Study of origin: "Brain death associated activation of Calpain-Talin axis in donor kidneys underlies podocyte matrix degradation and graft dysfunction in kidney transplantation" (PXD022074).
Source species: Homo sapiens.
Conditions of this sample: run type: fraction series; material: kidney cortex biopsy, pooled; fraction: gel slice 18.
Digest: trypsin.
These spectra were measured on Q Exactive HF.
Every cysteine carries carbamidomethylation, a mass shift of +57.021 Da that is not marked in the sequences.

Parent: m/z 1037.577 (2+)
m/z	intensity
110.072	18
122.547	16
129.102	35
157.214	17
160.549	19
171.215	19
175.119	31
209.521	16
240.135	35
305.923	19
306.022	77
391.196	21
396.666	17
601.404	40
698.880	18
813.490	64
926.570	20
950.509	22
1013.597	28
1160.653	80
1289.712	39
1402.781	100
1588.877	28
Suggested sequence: EKLDSVIEFSIPDSLLIR [99%]
Formula: C94H156N22O30; Calculated mass: 2073.1358 Da; Explained intensity: 63%; Backbone bonds with an ion: 9 of 17; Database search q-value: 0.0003; Protein match: Adenylate kinase 2, mitochondrial (AK2, P54819); Neutral mass: 2073.139 Da; Residues whose order the peaks leave open: E1-D4, S5-V6, P12-D13, S14-I17
Ions assigned: 1402.78 (y12), 1160.65 (y10), 813.49 (y7), 601.40 (y5), 1289.71 (y11), 240.14 (b2-H2O), 175.12 (y1), 1013.60 (y9), 1588.88 (y14), 950.51 (b17^2+), 926.57 (y8)